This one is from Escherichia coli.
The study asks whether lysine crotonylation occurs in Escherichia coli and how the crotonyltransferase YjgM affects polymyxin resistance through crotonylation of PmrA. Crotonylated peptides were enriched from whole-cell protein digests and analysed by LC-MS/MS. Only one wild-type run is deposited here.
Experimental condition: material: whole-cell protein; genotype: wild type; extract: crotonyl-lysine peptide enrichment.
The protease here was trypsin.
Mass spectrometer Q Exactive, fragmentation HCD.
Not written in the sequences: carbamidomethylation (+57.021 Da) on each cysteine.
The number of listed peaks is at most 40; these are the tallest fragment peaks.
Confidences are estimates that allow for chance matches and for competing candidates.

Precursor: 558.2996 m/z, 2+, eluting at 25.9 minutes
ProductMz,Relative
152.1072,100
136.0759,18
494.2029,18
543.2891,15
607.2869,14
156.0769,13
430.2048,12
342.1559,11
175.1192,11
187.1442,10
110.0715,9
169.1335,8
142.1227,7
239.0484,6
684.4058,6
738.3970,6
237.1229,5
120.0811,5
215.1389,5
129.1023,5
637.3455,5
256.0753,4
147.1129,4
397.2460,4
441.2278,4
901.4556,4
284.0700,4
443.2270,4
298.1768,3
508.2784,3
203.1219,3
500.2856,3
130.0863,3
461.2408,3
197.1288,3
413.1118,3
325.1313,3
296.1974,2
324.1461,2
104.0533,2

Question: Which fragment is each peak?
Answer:
156.0769: y1 +H
342.1559: y2 +W
441.2278: y3 +V
637.3455: y4 +K(cr)
738.3970: y5 +T
901.4556: y6 +Y
215.1389: b2 +LT
324.1461: y2-H2O
197.1288: b2-H2O
461.2408: b4-H2O
187.1442: a2
397.2460: internal-TK(cr)V
110.0715: immonium H
136.0759: immonium Y

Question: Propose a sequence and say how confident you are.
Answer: LTYTK(cr)VWH
Confidence: probable

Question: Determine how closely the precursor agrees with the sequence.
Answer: theoretical_mz=558.2978; error=+3.1 ppm.

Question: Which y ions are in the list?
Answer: y1, y2, y3, y4, y5 and y6.

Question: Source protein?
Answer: Ribonuclease R (rnr, P21499), residues 381 to 388.